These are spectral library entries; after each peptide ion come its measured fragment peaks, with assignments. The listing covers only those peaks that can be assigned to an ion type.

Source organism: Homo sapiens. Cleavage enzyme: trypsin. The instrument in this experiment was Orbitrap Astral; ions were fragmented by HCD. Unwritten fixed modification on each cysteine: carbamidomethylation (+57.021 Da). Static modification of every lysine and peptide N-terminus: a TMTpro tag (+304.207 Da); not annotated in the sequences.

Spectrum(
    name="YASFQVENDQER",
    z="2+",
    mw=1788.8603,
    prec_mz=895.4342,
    mz_array=[1322.597, 901.480, 889.402, 873.487, 661.293, 547.245, 539.317, 468.279, 440.281, 432.219, 415.196, 175.119, 120.080],
    intensity_array=[15, 14, 10, 6, 10, 14, 7, 26, 16, 100, 10, 12, 8],
    assignment=["y11", "b5", "y7", "a5", "y5", "y4", "b2", "b1", "a1", "y3", "y3-NH3", "y1", "F immonium"]
)
Probability: 99%